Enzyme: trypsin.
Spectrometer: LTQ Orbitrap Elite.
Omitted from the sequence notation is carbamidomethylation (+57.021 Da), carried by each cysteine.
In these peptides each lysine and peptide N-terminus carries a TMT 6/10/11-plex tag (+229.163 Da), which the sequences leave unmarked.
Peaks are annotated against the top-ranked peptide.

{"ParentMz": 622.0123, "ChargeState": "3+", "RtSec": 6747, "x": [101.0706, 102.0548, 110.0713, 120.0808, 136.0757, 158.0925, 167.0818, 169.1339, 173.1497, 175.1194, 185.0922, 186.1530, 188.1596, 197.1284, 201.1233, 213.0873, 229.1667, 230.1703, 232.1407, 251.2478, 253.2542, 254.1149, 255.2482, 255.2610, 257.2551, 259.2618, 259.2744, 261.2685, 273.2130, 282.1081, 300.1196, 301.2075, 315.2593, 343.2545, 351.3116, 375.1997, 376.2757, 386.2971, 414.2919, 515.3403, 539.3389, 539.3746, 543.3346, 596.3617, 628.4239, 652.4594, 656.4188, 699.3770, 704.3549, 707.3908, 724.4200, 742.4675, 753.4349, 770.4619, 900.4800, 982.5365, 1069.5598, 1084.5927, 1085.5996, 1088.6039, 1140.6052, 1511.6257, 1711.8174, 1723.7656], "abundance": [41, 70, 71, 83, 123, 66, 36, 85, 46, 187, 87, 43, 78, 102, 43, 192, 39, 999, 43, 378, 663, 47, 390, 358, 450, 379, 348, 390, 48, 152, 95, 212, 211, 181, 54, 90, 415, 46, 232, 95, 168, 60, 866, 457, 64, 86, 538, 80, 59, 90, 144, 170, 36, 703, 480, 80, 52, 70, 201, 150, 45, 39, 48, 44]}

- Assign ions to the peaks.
  y1 +K 376.28
y2 +Y 539.34
y3 +G 596.36
y4 +Q 724.42
b1 +A 301.21
b2 +I 414.29
b3 +E 543.33
b4 +L 656.42
b5 +N 770.46
b7 +PD 982.54
b9 +SA 1140.61
y4-NH3 707.39
b5-NH3 753.43
a1 273.21
a2 386.30
a3 515.34
a4 628.42
a5 742.47
int PDS-H2O 282.11
int PDS 300.12
immonium Q 101.07
immonium E 102.05
immonium Y 136.08
intact tag 230.17

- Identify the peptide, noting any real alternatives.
  AIELNPDSAQGYK
Probability correct: 0.99

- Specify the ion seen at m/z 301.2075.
  m/z 301.2075: b1, the first residue (A), charge 1+.

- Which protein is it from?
  Suppressor of tumorigenicity protein 13 (MGAL_10B089954, A0A8B6DGK3), residues 175 to 187.

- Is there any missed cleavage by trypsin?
  No site was missed.